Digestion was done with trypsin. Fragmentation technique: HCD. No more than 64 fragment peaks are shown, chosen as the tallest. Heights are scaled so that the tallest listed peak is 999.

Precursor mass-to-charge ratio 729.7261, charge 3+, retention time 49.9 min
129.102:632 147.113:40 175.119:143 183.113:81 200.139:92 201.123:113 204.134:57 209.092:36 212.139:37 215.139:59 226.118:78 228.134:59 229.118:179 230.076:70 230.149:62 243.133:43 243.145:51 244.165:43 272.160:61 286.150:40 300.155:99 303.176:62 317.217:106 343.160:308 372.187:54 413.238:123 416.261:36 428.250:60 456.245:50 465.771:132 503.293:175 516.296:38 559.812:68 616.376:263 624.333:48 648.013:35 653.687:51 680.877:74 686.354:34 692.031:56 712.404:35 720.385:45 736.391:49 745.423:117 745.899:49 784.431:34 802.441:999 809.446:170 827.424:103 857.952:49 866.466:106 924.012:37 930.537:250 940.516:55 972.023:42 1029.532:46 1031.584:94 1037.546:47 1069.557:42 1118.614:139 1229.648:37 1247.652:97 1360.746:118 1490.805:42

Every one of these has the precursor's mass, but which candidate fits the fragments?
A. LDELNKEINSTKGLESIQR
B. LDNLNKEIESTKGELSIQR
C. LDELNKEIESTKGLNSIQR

Answer: B

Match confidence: secure, 99%
Peak identities:
- 175.119: y1
- 200.139: internal NL-CO
- 201.123: a2
- 212.139: internal TK-H2O
- 215.139: internal EI-CO
- 228.134: internal NL
- 229.118: b2
- 230.076: internal DN
- 230.149: internal TK
- 243.133: internal EI
- 243.145: y4-H2O 2+
- 286.150: y2-NH3
- 300.155: internal GEL
- 303.176: y2
- 343.160: b3
- 372.187: internal NKE
- 416.261: y3
- 428.250: a4
- 456.245: b4
- 465.771: y8 2+
- 503.293: y4
- 516.296: y9 2+
- 559.812: y10 2+
- 616.376: y5
- 624.333: y11 2+
- 653.687: y17 3+
- 680.877: y12 2+
- 692.031: y18 3+
- 736.391: y13-H2O 2+
- 745.423: y6
- 784.431: y7-H2O
- 802.441: y7
- 809.446: y14 2+
- 827.424: b7
- 857.952: y15-NH3 2+
- 866.466: y15 2+
- 930.537: y8
- 940.516: b8
- 1031.584: y9
- 1037.546: y18 2+
- 1069.557: b9
- 1118.614: y10
- 1229.648: y11-H2O
- 1247.652: y11
- 1360.746: y12